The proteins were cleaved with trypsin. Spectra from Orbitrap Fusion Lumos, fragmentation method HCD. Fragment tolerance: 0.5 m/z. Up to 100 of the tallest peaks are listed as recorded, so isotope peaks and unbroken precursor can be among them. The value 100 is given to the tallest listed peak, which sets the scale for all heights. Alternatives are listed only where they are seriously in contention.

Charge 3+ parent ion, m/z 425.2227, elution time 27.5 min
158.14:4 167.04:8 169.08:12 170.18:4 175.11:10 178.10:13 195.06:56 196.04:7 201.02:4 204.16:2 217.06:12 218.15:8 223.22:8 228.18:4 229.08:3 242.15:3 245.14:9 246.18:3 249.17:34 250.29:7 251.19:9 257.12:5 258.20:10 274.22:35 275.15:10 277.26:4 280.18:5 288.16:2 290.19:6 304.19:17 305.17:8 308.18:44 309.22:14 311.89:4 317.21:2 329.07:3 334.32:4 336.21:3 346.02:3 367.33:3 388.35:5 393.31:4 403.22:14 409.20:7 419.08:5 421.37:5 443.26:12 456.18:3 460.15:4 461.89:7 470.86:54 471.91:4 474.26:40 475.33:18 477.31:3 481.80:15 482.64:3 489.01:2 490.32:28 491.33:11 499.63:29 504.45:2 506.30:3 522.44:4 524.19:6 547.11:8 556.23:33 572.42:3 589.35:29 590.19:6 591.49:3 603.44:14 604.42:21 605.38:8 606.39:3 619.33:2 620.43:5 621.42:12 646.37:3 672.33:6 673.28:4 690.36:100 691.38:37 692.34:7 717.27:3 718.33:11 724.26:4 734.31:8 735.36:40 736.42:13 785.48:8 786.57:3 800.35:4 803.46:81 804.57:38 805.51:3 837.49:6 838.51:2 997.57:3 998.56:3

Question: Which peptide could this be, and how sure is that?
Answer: YLGHITDAEVR 0.99

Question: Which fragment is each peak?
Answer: 158.14: y1-17, 175.11: y1, 249.17: a2, 274.22: y2, 277.26: b2, 403.22: y3, 443.26: a4, 470.86: y8^2, 474.26: y4, 490.32: y9-18^2, 499.63: y9^2, 556.23: y10^2, 589.35: y5, 590.19: y5 iso1, 690.36: y6, 691.38: y6 iso1, 785.48: y7-18, 786.57: y7-18 iso1, 800.35: b7, 803.46: y7, 804.57: y7 iso1, 997.57: y9

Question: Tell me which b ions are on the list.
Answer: b2 and b7.

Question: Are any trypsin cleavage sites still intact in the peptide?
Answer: No site was missed.

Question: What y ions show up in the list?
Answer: y1, y2, y3, y4, y5, y6, y7, y8, y9 and y10.

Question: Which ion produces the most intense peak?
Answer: m/z 690.36 is y6: the last 6 residues (TDAEVR), charge 1+.